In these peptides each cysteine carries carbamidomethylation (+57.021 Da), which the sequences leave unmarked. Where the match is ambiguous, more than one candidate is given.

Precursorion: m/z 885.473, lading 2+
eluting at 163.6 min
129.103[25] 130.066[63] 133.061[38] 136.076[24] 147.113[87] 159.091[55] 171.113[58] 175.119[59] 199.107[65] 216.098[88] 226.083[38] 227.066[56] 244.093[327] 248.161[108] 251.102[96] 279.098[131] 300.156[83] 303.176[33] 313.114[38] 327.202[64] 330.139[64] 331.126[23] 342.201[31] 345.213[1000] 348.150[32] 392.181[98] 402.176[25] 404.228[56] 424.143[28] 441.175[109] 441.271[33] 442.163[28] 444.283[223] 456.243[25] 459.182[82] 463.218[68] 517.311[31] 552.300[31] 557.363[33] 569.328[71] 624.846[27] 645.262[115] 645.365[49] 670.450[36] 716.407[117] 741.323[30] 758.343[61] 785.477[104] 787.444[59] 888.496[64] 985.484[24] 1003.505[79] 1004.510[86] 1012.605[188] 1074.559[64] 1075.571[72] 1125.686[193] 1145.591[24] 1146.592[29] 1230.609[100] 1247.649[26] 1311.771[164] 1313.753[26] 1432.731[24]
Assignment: DQSQWLQVDLLVPTK, probability 99%
Monoisotopic mass: 1768.9359 Da; Explained intensity: 66%; Source protein: EGF-like repeat and discoidin I-like domain-containing protein 3 (EDIL3, O43854); Taxon: Homo sapiens; Residues whose order the peaks leave open: D1-Q2, Q7-V8
Fragment matches: 147.113 (y1) | 248.161 (y2) | 345.213 (y3) | 444.283 (y4) | 557.363 (y5) | 670.450 (y6) | 785.477 (y7) | 1012.605 (y9) | 1125.686 (y10) | 1311.771 (y11) | 244.093 (b2) | 331.126 (b3) | 459.182 (b4) | 645.262 (b5) | 758.343 (b6) | 985.484 (b8) | 129.103 (y1-H2O) | 327.202 (y3-H2O) | 226.083 (b2-H2O) | 227.066 (b2-NH3) | 313.114 (b3-H2O) | 441.175 (b4-H2O) | 442.163 (b4-NH3) | 741.323 (b6-NH3) | 216.098 (a2) | 171.113 (PT-CO internal) | 199.107 (PT internal) | 342.201 (DLL internal) | 402.176 (SQW internal) | 441.271 (VDLL internal) | 456.243 (LQVD internal) | 159.091 (immonium W)

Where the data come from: Species: Homo sapiens. Recorded for this sample: strain: OVCAR433; material: exosomes from cell culture; health: epithelial ovarian cancer; method: Q Exactive LC-MS/MS. Fragmentation: HCD.